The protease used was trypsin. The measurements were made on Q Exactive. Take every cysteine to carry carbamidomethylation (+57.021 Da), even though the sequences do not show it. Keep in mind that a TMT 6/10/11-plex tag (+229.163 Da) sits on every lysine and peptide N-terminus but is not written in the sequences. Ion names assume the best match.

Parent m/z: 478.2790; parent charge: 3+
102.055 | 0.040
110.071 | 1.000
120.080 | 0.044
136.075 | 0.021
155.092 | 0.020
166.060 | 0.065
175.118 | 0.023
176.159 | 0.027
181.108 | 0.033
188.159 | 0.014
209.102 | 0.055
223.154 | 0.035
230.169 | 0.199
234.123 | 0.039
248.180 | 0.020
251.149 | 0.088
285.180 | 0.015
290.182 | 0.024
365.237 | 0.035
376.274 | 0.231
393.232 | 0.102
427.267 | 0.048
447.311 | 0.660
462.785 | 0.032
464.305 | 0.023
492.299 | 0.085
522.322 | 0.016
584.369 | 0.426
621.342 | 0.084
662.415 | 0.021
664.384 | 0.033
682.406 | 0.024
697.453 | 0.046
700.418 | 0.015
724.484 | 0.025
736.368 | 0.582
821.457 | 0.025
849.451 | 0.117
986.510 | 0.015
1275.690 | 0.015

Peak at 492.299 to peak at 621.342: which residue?
Observed 129.043, residue mass 129.043, matched to glutamate (E).

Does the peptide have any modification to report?
No modification to report.

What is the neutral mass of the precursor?
Neutral mass = 3 × (m/z − 1.00728) = 1431.815 Da.

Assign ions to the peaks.
y1 376.274
y2 447.311
y3 584.369
y4 697.453
b1 393.232
b2 492.299
b3 621.342
b4 736.368
b5 849.451
b6 986.510
a1 365.237
a2 464.305
a5 821.457
HA-CO internal 181.108
HA internal 209.102
LH-CO internal 223.154
LH internal 251.149
imm(E) 102.055
imm(H) 110.071
imm(Y) 136.075
cleaved tag 230.169

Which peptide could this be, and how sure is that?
{"YVEDLHAK": "99%"}